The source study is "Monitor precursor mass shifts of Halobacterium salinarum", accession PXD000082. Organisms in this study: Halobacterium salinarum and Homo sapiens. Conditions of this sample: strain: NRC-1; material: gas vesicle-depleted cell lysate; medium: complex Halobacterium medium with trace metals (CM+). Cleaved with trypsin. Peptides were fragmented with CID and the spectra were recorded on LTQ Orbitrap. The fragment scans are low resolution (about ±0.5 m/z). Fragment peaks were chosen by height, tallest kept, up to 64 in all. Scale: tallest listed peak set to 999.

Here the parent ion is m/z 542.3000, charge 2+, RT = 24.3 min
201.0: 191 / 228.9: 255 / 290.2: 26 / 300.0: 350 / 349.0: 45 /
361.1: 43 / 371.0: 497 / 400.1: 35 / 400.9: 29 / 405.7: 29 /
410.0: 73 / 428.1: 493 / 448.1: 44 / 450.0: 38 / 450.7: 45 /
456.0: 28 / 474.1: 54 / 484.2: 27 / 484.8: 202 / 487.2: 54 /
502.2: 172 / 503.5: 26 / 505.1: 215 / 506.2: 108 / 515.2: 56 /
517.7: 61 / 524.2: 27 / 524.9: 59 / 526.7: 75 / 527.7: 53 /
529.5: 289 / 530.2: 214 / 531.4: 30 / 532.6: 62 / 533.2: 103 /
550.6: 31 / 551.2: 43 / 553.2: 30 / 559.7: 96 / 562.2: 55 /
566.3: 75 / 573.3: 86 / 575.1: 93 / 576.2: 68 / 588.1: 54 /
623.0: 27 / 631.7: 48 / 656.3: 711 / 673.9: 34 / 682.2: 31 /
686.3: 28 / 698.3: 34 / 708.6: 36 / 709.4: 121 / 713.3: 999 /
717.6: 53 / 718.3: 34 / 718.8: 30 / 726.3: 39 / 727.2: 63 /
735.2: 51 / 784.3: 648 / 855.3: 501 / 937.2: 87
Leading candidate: DLAAGPPIAMK
Certainty: 90%
PTMs: none
Calculated mass: 1082.5794 Da
Precursor mass error: +5.6 ppm
Bond coverage: 7 of 10
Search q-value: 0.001
Peak identities:
201.0: 191 <a2> / 228.9: 255 <b2> / 290.2: 26 <?> / 300.0: 350 <b3> / 349.0: 45 <y3> /
361.1: 43 <?> / 371.0: 497 <b4> / 400.1: 35 <?> / 400.9: 29 <?> / 405.7: 29 <?> /
410.0: 73 <b5-H2O> / 428.1: 493 <b5> / 448.1: 44 <?> / 450.0: 38 <?> / 450.7: 45 <?> /
456.0: 28 <?> / 474.1: 54 <?> / 484.2: 27 <?> / 484.8: 202 <y10²⁺> / 487.2: 54 <?> /
502.2: 172 <?> / 503.5: 26 <?> / 505.1: 215 <?> / 506.2: 108 <?> / 515.2: 56 <?> /
517.7: 61 <?> / 524.2: 27 <?> / 524.9: 59 <?> / 526.7: 75 <?> / 527.7: 53 <?> /
529.5: 289 <?> / 530.2: 214 <?> / 531.4: 30 <?> / 532.6: 62 <?> / 533.2: 103 <parent-H2O²⁺> /
550.6: 31 <?> / 551.2: 43 <?> / 553.2: 30 <?> / 559.7: 96 <?> / 562.2: 55 <?> /
566.3: 75 <?> / 573.3: 86 <?> / 575.1: 93 <?> / 576.2: 68 <?> / 588.1: 54 <?> /
623.0: 27 <?> / 631.7: 48 <?> / 656.3: 711 <y6> / 673.9: 34 <?> / 682.2: 31 <?> /
686.3: 28 <?> / 698.3: 34 <?> / 708.6: 36 <?> / 709.4: 121 <?> / 713.3: 999 <y7> /
717.6: 53 <?> / 718.3: 34 <?> / 718.8: 30 <?> / 726.3: 39 <?> / 727.2: 63 <?> /
735.2: 51 <b8> / 784.3: 648 <y8> / 855.3: 501 <y9> / 937.2: 87 <b10>